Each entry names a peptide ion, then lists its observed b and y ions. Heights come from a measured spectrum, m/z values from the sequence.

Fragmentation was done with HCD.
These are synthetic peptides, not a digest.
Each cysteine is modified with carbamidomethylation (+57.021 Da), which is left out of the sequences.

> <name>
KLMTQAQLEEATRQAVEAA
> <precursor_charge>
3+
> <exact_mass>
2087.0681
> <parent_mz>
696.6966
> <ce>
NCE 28
# Peak m/z	relative abundance	assignment
161.092	290	y2
290.135	70	y3
373.227	30	b3
401.218	40	b7^2+
457.760	40	b8^2+
522.281	30	b9^2+
586.803	30	b10^2+
602.333	30	b5
622.321	20	b11^2+
673.370	70	b6
744.400	30	y7
750.896	130	b13^2+
801.429	110	b7
814.925	160	b14^2+
845.448	40	y8
850.443	639	b15^2+
899.978	679	b16^2+
914.513	70	b8
916.485	60	y9
964.499	999	b17^2+
1000.018	90	b18^2+
1043.555	40	b9
1174.570	40	y11
$$$$

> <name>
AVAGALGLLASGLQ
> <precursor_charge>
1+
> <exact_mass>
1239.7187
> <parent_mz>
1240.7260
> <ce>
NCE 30
# Peak m/z	relative abundance	assignment
147.076	190	y1
171.113	40	b2
242.150	110	b3
260.160	80	y2
299.171	180	b4
317.182	50	y3
370.208	509	b5
404.214	200	y4
475.251	140	y5
483.293	789	b6
540.314	769	b7
588.335	140	y6
653.398	999	b8
701.419	40	y7
758.441	60	y8
766.482	400	b9
837.519	150	b10
871.525	30	y9
924.551	60	b11
981.573	40	b12
1094.657	20	b13
$$$$

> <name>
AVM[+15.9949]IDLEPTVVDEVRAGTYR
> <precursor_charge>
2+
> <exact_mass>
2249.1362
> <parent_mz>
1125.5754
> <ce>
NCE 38
# Peak m/z	relative abundance	assignment
171.113	280	b2
175.119	300	y1
318.148	330	b3
338.182	100	y2
431.232	30	b4
439.230	20	y3
496.251	100	y4
546.259	120	b5
567.289	160	y5
583.302	30	y10^2+
659.343	30	b6
731.886	999	y13^2+
788.386	30	b7
796.407	140	y14^2+
822.458	130	y7
852.949	879	y15^2+
910.463	100	y16^2+
951.501	320	y8
967.005	30	y17^2+
1066.528	70	y9
1085.555	60	b10
1462.765	110	y13
$$$$

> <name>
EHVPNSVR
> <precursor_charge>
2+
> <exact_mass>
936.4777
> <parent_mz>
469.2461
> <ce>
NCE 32
# Peak m/z	relative abundance	assignment
175.119	50	y1
267.109	460	b2
286.661	20	y5^2+
361.219	10	y3
366.177	200	b3
404.725	20	y7^2+
475.262	20	y4
572.315	999	y5
671.383	290	y6
$$$$

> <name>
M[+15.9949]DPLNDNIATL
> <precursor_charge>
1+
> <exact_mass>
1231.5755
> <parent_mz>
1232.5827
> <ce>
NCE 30
# Peak m/z	relative abundance	assignment
263.070	539	b2
360.122	509	b3
473.206	549	b4
587.249	480	b5
702.276	579	b6
816.319	959	b7
929.403	999	b8
970.520	340	y9
1000.440	270	b9
$$$$

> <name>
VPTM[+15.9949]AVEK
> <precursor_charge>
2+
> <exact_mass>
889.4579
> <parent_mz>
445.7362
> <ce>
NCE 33
# Peak m/z	relative abundance	assignment
147.113	280	y1
197.128	60	b2
276.155	90	y2
347.676	30	y6^2+
375.224	60	y3
396.202	999	y7^2+
446.261	120	y4
516.249	170	b5
593.296	160	y5
694.344	430	y6
791.397	270	y7
$$$$

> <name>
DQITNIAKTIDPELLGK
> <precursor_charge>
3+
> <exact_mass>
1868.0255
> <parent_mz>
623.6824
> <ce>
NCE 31
# Peak m/z	relative abundance	assignment
147.113	120	y1
204.134	170	y2
244.093	999	b2
317.218	130	y3
328.703	80	y6^2+
357.177	100	b3
386.216	10	y7^2+
430.302	70	y4
458.225	20	b4
493.282	20	y9^2+
557.329	60	y10^2+
559.345	20	y5
592.848	90	y11^2+
649.390	80	y12^2+
656.398	460	y6
685.352	30	b6
706.411	140	y13^2+
756.935	480	y14^2+
771.425	170	y7
813.477	420	y15^2+
884.509	50	y8
985.556	150	y9
1113.651	60	y10
1184.688	60	y11
$$$$

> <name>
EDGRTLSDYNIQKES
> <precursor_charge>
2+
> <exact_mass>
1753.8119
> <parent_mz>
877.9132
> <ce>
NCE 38
# Peak m/z	relative abundance	assignment
106.050	20	y1
245.077	20	b2
363.187	350	y3
437.699	30	b8^2+
458.199	90	b4
491.246	40	y4
519.230	30	b9^2+
559.247	50	b5
576.252	40	b10^2+
632.794	40	b11^2+
672.331	70	b6
759.363	70	b7
825.392	60	b14^2+
874.390	999	b8
1037.453	260	b9
1151.496	889	b10
1264.580	170	b11
1392.639	170	b12
$$$$

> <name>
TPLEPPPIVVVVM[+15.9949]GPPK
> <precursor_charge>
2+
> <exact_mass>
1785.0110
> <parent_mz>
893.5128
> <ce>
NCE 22
# Peak m/z	relative abundance	assignment
199.108	10	b2
312.192	30	b3
441.234	450	b4
538.287	40	b5
576.346	10	y11^2+
624.873	30	y12^2+
673.399	999	y13^2+
737.921	20	y14^2+
794.463	20	y15^2+
842.989	20	y16^2+
1151.686	10	y11
1248.738	50	y12
1345.791	340	y13
1474.834	20	y14
$$$$

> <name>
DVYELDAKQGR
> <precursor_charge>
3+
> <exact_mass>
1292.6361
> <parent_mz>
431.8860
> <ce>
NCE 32
# Peak m/z	relative abundance	assignment
175.119	130	y1
215.103	180	b2
232.140	180	y2
244.651	70	y4^2+
280.169	300	y5^2+
337.683	310	y6^2+
360.199	519	y3
394.225	649	y7^2+
458.746	310	y8^2+
488.294	410	y4
540.278	549	y9^2+
559.331	739	y5
674.358	999	y6
787.442	999	y7
916.485	300	y8
$$$$

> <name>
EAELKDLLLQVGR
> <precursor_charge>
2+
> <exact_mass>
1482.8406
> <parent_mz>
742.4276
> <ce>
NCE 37
# Peak m/z	relative abundance	assignment
175.119	150	y1
201.087	320	b2
232.140	130	y2
330.130	420	b3
331.209	100	y3
443.214	20	b4
459.267	180	y4
521.324	110	y9^2+
572.352	380	y5
577.866	30	y10^2+
642.388	10	y11^2+
677.906	20	y12^2+
685.436	370	y6
798.520	539	y7
912.504	20	b8
913.547	999	y8
1025.588	10	b9
1041.641	490	y9
1154.726	140	y10
1283.768	50	y11
$$$$

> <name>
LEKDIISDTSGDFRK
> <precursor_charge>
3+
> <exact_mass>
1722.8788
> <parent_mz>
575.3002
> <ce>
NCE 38
# Peak m/z	relative abundance	assignment
147.113	160	y1
225.645	60	y3^2+
243.134	150	b2
283.158	30	y4^2+
303.214	50	y2
311.669	110	y5^2+
355.185	130	y6^2+
371.229	50	b3
405.709	110	y7^2+
450.282	999	y3
457.745	10	b8^2+
463.222	20	y8^2+
486.256	380	b4
506.738	60	y9^2+
565.309	110	y4
599.340	320	b5
622.331	410	y5
677.336	20	y12^2+
709.363	559	y6
712.424	60	b6
741.383	30	y13^2+
799.456	10	b7
810.410	320	y7
914.483	40	b8
925.437	150	y8
1012.469	400	y9
1125.553	120	y10
1238.638	30	y11
1353.664	20	y12
$$$$